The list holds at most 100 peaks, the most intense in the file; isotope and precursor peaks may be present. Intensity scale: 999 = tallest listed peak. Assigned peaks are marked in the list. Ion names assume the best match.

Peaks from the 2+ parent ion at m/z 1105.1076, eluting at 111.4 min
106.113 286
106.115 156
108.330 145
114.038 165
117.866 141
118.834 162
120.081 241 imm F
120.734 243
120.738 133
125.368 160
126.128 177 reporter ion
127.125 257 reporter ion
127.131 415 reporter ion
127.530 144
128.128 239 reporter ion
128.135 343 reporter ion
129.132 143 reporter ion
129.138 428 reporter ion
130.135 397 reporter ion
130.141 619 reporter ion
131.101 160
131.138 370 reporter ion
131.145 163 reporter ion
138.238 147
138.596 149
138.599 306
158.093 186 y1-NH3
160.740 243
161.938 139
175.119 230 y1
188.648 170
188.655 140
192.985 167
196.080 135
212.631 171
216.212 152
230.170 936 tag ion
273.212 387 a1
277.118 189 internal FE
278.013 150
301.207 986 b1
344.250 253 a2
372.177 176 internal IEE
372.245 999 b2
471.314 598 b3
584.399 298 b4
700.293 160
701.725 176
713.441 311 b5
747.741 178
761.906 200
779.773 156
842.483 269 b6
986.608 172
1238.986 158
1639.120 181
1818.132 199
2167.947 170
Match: (+229.16)-AAVIEELALQYFENLTR [0.90]
Molecular formula: C98[13C]4H162N23[15N]O30
Mass error: +0.6 ppm
Backbone bonds with an ion: 7 of 16
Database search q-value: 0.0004
Residues the ladder does not order: L7-T16

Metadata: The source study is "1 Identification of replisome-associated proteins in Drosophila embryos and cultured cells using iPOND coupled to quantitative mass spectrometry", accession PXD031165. This one is from Drosophila melanogaster. Experimental condition: material: whole embryos; time: 3-5 h after egg laying (post-MZT); extract: iPOND streptavidin pull-down of EdU-labelled nascent chromatin; multiplexed conditions: EdU pulse and thymidine chase replicates. Cleaved with trypsin. The peptide ions were fragmented by HCD.